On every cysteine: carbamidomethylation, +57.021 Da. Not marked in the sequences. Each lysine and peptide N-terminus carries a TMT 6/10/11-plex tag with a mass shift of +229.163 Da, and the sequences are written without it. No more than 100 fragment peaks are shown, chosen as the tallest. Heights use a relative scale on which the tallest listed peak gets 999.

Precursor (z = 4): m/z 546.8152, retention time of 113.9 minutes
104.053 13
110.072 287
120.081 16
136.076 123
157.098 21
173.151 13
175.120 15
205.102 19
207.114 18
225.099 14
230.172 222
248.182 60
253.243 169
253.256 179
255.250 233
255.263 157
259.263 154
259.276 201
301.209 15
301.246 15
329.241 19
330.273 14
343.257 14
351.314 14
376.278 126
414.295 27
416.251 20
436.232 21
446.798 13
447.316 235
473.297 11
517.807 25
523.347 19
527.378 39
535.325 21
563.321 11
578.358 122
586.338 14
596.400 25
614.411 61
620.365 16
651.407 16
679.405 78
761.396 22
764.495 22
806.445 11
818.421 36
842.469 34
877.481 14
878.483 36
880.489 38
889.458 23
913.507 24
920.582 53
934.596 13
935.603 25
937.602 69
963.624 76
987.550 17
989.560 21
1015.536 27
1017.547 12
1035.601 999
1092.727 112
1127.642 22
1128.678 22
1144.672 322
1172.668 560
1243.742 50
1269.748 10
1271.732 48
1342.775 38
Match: WFKDHVAYTMAK [near certain, 99%]
Modified residues: only the fixed ones
Chemical formula: C95[13C]12H161N20[15N]3O23S
Theoretical neutral mass: 2183.2170 Da
Mass error: +6.7 ppm
Cleavages seen: 11 of 11
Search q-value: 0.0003
Protein: Hydroxysteroid dehydrogenase-like protein 2 (MGAL_10B011465, A0A8B6BVE0)
Species: Mytilus galloprovincialis
Order not fixed by the main ion series: none
Fragment matches:
  104.053 immonium M
  110.072 immonium H
  120.081 immonium F
  136.076 immonium Y
  230.172 whole tag
  376.278 y1
  416.251 b1
  447.316 y2
  473.297 int KD
  535.325 a2
  563.321 b2
  578.358 y3
  620.365 int FKD
  679.405 y4
  842.469 y5
  913.507 y6
  920.582 b3
  1035.601 b4
  1144.672 a5
  1172.668 b5
  1243.742 a6
  1271.732 b6
  1342.775 b7

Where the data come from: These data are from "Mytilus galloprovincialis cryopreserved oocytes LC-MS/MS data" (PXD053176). The sample was obtained from Mytilus galloprovincialis. Conditions of this sample: material: oocytes; multiplexed conditions: seawater control, DMSO 1.5 M, ethylene glycol 1.5 M, each cryoprotectant with flash freezing or monitored slow freezing; fraction: 8. Proteolytic enzyme: trypsin. Mass spectrometer: LTQ Orbitrap Elite.